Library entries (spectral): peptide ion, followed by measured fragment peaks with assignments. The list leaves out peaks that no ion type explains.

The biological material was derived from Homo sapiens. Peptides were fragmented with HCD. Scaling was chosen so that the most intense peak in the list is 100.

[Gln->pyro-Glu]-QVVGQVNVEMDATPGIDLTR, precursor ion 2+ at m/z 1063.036
101.071: 4 [Q immonium]
129.102: 1 [int(VG-CO)]
157.097: 3 [int(VG)]
175.119: 7 [y1]
183.113: 2 [a2]
186.087: 12 [int(GQ)]
186.124: 2 [int(VN-CO)]
200.140: 4 [int(QV-CO)]
201.124: 2 [int(VE-CO)]
211.108: 1 [b2]
214.119: 5 [int(VN)]
228.134: 3 [int(QV)]
229.118: 2 [int(VE)]
276.167: 5 [y2]
282.181: 5 [a3]
285.156: 46 [int(VGQ)]
310.176: 26 [b3]
313.187: 3 [int(VNV)]
339.202: 3 [a4]
342.178: 2 [int(QVN)]
343.161: 3 [int(NVE)]
367.198: 12 [b4]
384.224: 19 [int(VVGQ)]
389.251: 15 [y3]
399.199: 4 [int(GQVN)]
442.230: 2 [int(VNVE)]
467.261: 3 [a5]
495.256: 40 [b5]
504.278: 19 [y4]
566.331: 6 [a6]
576.316: 2 [b6-H2O]
577.298: 1 [b6-NH3]
594.325: 36 [b6]
617.362: 1 [y5]
674.384: 3 [y6]
680.375: 1 [a7]
708.368: 7 [b7]
753.431: 1 [y7-H2O]
754.413: 3 [y7-NH3]
771.436: 100 [y7]
789.426: 1 [b8-H2O]
790.412: 2 [b8-NH3]
807.437: 37 [b8]
872.484: 20 [y8]
919.453: 3 [b9-NH3]
925.514: 1 [y9-H2O]
936.480: 3 [b9]
943.522: 17 [y9]
1040.538: 1 [y10-H2O]
1058.549: 18 [y10]
1171.573: 2 [y11-H2O]
1189.589: 19 [y11]
1300.622: 6 [y12-H2O]
1318.632: 34 [y12]
1417.702: 10 [y13]
1513.728: 2 [y14-H2O]
1514.724: 5 [y14-NH3]
1531.744: 25 [y14]
1613.793: 1 [y15-NH3]
1630.813: 7 [y15]
ID confidence: 99%

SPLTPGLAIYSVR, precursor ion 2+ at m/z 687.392
136.076: 12 [Y immonium]
155.081: 4 [int(PG)]
157.098: 19 [a2]
175.120: 12 [y1]
183.150: 7 [int(PL-CO)]
185.093: 20 [b2]
187.145: 1 [int(LT-CO)]
199.109: 2 [int(TP)]
211.144: 10 [int(PL)]
215.140: 5 [int(LT)]
268.166: 6 [int(PGL)]
280.166: 22 [b3-H2O]
294.181: 4 [int(PLT-H2O)]
298.176: 18 [b3]
312.191: 8 [int(PLT)]
339.202: 7 [int(PGLA)]
361.221: 1 [y3]
371.229: 3 [a4]
381.214: 13 [b4-H2O]
399.223: 10 [b4]
452.288: 4 [int(PGLAI)]
488.286: 2 [y9++]
524.285: 6 [y4]
615.351: 1 [int(PGLAIY)]
637.368: 7 [y5]
708.406: 10 [y6]
821.485: 4 [y7]
878.516: 11 [y8]
957.554: 1 [y9-H2O]
958.539: 5 [y9-NH3]
975.564: 100 [y9]
1076.608: 14 [y10]
1189.679: 6 [y11]
ID confidence: 99%